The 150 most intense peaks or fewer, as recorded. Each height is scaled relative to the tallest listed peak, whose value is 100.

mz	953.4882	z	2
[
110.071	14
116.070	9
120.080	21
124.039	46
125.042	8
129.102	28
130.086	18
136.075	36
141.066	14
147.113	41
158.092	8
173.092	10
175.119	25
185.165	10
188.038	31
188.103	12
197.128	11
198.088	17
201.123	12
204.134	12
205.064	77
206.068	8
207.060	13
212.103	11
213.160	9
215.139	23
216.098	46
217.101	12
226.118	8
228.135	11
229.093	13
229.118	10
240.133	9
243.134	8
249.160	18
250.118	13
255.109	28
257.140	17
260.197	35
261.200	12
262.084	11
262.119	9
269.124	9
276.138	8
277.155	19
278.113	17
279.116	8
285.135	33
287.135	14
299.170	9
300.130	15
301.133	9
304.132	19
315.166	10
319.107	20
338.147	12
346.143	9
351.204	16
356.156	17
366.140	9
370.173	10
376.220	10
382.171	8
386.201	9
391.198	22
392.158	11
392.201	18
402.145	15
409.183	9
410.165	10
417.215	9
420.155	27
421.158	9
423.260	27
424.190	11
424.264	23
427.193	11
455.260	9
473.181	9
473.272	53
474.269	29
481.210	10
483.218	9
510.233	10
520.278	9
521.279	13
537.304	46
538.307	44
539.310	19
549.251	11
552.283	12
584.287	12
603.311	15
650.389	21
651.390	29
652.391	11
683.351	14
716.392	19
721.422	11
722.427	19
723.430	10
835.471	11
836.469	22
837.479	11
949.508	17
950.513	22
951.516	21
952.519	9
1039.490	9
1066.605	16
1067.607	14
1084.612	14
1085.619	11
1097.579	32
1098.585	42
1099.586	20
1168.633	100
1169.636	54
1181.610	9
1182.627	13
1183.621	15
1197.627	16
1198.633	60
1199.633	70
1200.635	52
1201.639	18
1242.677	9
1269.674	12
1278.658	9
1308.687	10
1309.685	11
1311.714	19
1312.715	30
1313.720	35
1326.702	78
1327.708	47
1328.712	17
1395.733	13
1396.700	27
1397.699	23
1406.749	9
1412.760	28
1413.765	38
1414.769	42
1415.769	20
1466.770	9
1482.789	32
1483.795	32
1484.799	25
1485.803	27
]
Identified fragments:
- y1 +R, 175.119
- y4 +GIE, 474.269
- y5 +E, 603.311
- y6 +L, 716.392
- y10, 1168.633
- y11 +T, 1269.674
- y12 +G, 1326.702
- y14 +GV, 1482.789
- b2 +YL, 277.155
- b3 +M[Oxidation], 424.190
- b4 +G, 481.210
- y1-NH3, 158.092
- y2-NH3, 287.135
- y12-H2O, 1308.687
- y12-NH3, 1309.685
- b4-CH4SO, 417.215
- a2, 249.160
- immonium Y, 136.075
- y10 iso1, 1169.636
- y12 iso1, 1327.708
- y12 iso2, 1328.712
- y14 iso1, 1483.795
- y14 iso2, 1484.799
- y14 iso3, 1485.803
First choice: YLM[Oxidation]GVGTPQNILEGIER
Assignment confidence: confident, 99%
Modifications: oxidation on M3 | Monoisotopic mass: 1904.9666 Da | Error: -2.5 ppm | Share of listed intensity explained: 22% | Backbone bonds with an ion: 10 of 16 | From protein: Queuine tRNA-ribosyltransferase (tgt, A0AAJ3RQA0) | Neutral mass: 1904.962 Da | Stretches of unproven order: Y1-L2, P8-I11, G14-E16

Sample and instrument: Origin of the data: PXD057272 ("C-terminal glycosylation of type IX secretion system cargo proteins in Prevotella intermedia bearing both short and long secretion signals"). The sample material stems from Prevotella intermedia ATCC 25611 = DSM 20706. The protein sample was treated with trypsin for digestion. These spectra were measured on Orbitrap Fusion Lumos.